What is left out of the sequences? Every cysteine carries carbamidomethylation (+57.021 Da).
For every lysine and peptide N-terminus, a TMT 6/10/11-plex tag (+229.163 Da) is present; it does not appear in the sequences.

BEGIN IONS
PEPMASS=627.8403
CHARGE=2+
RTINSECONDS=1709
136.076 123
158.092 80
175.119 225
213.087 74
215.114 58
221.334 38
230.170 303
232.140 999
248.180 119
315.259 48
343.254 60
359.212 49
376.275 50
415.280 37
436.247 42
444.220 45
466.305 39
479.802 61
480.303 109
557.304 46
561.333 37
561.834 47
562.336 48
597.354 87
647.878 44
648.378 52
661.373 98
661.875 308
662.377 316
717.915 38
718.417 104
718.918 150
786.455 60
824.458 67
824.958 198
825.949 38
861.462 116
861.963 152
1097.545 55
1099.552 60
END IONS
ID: EALATAYMR (prob. 0.90)
PTMs: only the fixed ones
Chemical formula: C52[13C]4H92N13[15N]O16S
Calculated monoisotopic mass: 1253.6641 Da
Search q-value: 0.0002
Observed mass: 1253.666 Da
Residues whose order the peaks leave open: A2-A6, Y7-M8
Labelled peaks:
175.119  y1
359.212  b1
786.455  b6
158.092  y1-NH3
136.076  imm(Y)
230.170  cleaved tag

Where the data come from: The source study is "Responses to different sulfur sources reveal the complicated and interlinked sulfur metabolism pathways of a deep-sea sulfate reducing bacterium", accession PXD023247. Sample species: Oceanidesulfovibrio marinus. Sample details: run type: fraction series; strain: CS1; material: cells. Proteins were cut into peptides with trypsin. Acquisition: HCD on Q Exactive Plus.